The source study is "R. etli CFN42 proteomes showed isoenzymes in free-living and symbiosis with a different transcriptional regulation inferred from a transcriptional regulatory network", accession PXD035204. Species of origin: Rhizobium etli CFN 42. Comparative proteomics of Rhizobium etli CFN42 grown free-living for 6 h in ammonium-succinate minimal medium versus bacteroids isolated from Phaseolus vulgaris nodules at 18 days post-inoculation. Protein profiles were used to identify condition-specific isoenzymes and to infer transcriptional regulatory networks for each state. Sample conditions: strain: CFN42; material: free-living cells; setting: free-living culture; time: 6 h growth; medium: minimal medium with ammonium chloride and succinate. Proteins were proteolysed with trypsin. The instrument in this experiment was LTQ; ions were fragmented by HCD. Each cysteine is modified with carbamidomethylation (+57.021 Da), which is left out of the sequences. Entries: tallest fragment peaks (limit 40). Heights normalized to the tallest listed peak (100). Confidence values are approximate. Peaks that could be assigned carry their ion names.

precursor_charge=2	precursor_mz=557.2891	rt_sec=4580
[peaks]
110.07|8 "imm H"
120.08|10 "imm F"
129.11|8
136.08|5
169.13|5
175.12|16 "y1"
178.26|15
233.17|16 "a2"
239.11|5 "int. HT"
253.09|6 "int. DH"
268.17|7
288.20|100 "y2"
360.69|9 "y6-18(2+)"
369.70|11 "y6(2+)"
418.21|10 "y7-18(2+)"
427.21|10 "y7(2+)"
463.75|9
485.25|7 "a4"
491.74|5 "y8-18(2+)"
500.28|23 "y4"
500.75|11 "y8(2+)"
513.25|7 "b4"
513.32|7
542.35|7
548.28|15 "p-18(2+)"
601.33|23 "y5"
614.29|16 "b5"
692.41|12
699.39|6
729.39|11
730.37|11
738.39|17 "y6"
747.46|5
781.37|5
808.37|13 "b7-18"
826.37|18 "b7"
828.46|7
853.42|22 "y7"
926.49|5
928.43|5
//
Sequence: LFDHTPDLR, 99%
Mods: none
Chemical formula: C50H76N14O15
Calculated monoisotopic mass: 1112.5615 Da
Error: +2.0 ppm
Explained intensity: 74%
Bond coverage: 7 of 8
Neutral mass: 1112.564 Da
Residues whose order the peaks leave open: P6-D7